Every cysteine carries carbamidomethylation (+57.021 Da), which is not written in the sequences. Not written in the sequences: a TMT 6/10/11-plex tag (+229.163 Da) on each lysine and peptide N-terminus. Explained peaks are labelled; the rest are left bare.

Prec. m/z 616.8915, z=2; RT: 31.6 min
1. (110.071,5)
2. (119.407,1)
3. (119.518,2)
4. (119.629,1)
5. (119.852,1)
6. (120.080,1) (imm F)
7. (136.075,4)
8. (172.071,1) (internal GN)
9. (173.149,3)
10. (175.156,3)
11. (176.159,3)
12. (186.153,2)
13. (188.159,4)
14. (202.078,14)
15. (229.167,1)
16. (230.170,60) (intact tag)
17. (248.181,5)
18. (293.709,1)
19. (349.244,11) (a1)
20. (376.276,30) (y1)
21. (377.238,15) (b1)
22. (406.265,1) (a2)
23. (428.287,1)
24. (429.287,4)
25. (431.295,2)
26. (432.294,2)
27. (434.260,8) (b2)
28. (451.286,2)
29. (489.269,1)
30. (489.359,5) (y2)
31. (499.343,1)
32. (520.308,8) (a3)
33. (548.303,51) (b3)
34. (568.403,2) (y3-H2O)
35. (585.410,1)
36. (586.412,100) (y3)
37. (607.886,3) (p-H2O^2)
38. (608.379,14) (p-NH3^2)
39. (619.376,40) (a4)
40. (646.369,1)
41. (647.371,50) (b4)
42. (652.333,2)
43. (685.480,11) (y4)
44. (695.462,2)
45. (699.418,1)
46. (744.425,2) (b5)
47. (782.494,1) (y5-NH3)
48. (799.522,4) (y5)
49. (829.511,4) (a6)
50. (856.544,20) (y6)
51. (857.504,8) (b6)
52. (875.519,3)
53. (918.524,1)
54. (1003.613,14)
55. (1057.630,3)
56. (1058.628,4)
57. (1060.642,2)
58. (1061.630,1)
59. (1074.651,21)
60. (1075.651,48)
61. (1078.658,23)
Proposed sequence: FGNVPLK 0.99
Mods: only the fixed ones | Molecular formula: C53[13C]8H99N11[15N]2O13 | Error: -0.8 ppm | Cleavages seen: 6 of 6 | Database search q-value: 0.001 | Measured neutral mass: 1231.768 Da | Order not fixed by the main ion series: none

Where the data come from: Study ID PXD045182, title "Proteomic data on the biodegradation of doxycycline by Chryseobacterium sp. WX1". Sampled organism(s): Chryseobacterium sp. P567. Sample details: strain: WX1; material: cells; time: 24 h; medium: doxycycline degradation medium. Proteins were proteolysed with trypsin. Instrument: Orbitrap Exploris 480, HCD.